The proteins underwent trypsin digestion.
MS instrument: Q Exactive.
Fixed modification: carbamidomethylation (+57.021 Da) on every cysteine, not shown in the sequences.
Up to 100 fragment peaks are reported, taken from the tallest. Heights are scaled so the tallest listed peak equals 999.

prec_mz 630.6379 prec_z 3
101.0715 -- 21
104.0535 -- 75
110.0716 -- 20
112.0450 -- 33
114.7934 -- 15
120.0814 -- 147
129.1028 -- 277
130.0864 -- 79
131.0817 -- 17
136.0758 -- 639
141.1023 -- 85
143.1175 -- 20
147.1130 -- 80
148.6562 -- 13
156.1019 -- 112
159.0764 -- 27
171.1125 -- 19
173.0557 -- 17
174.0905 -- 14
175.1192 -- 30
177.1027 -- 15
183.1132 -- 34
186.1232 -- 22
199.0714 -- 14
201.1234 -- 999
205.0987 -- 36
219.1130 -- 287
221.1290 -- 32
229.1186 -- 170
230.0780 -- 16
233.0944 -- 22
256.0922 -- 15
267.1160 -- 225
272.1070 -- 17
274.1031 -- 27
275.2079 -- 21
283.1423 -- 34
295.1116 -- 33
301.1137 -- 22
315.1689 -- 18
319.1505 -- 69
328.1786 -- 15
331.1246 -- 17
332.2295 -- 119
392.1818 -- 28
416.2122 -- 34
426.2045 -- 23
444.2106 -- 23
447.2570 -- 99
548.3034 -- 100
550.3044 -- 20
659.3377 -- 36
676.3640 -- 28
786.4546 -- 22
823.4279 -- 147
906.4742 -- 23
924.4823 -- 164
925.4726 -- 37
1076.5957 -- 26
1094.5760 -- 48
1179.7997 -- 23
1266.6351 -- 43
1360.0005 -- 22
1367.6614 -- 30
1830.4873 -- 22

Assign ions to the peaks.
201.1234 a2; 136.0758 imm. Y; 129.1028 y1-H2O; 267.1160 internal YM-CO; 229.1186 b2; 924.4823 y8; 823.4279 y7; 120.0814 imm. F; 332.2295 y3; 548.3034 y5; 447.2570 y4; 147.1130 y1; 130.0864 y1-NH3; 104.0535 imm. M; 1094.5760 y10; 1266.6351 y12; 659.3377 y6-NH3; 205.0987 internal MT-CO; 295.1116 internal YM; 392.1818 b3; 676.3640 y6; 159.0764 internal TG; 274.1031 internal TGD; 906.4742 y8-H2O; 186.1232 internal GK; 233.0944 internal MT; 275.2079 y2; 101.0715 imm. Q; 143.1175 internal GL-CO; 171.1125 internal GL; 131.0817 internal TG-CO; 331.1246 internal TGDG; 173.0557 internal GD; 230.0780 internal GDG; 256.0922 internal TGD-H2O

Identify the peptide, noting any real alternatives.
{"DIYMTGDGLTFQTN(deam)GKK": "99%"}

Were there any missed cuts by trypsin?
The sequence shows 1: after K16.